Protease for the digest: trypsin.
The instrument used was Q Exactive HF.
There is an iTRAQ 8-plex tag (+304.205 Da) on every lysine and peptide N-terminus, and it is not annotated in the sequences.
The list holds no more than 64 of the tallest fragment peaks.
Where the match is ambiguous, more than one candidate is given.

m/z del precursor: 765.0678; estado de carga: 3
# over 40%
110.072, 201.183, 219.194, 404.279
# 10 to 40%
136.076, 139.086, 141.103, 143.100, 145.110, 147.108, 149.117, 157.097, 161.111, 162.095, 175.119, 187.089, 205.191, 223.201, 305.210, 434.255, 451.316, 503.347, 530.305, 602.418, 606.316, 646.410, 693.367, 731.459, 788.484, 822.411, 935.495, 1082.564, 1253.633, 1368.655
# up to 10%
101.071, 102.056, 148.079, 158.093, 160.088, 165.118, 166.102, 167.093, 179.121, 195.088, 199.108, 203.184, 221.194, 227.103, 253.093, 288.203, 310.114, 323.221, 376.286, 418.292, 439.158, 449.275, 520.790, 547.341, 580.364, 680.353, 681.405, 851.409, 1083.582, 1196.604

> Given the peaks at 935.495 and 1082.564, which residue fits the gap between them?
The two peaks differ by 147.069; this matches phenylalanine (F), residue mass 147.068.

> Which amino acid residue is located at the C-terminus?
The residue is arginine (R).

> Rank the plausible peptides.
VVVEGHDGNFLEYGNALR
ID confidence: high

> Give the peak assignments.
y1 at 175.119, y2 at 288.203, y5 at 530.305, y6 at 693.367, y7 at 822.411, y8 at 935.495, y9 at 1082.564, y10 at 1196.604, y11 at 1253.633, y12 at 1368.655, b1 at 404.279, b2 at 503.347, b3 at 602.418, b4 at 731.459, b5 at 788.484, b7++ at 520.790, b9++ at 606.316, y1-NH3 at 158.093, a1 at 376.286, internal GH-CO at 167.093, internal GH at 195.088, internal HD at 253.093, internal GHD at 310.114, internal EGHD at 439.158, imm(E) at 102.056, imm(H) at 110.072, imm(Y) at 136.076, whole tag at 305.210

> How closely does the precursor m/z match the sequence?
Calculated m/z: 765.0675; error: +0.4 ppm.